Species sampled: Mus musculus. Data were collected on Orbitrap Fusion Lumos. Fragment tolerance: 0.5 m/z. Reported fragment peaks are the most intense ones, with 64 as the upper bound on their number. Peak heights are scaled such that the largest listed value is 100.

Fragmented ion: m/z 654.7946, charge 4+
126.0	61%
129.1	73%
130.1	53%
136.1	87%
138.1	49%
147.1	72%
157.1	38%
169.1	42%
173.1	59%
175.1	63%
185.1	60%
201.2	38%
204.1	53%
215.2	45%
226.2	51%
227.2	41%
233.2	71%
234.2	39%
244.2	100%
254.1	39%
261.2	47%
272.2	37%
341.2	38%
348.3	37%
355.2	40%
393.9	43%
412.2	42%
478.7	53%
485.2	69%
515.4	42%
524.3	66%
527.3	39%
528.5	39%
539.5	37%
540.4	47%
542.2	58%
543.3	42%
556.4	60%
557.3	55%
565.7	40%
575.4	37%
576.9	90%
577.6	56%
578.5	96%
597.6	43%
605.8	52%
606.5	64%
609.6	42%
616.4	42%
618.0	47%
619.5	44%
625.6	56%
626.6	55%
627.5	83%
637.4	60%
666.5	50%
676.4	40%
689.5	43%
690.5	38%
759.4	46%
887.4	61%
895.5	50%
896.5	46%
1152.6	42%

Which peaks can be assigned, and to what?
y1 +K 147.1, y3 +NS 348.3, y4 +H 485.2, y8 887.4, y12++ 676.4, b5 542.2, y1-H2O 129.1

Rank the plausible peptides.
HSSETFSSTTTVTPVS[+79.9663]PSFAHNSK, probability 95%

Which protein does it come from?
Insulin receptor substrate 2 (Irs2, P81122), residues 1136 to 1159.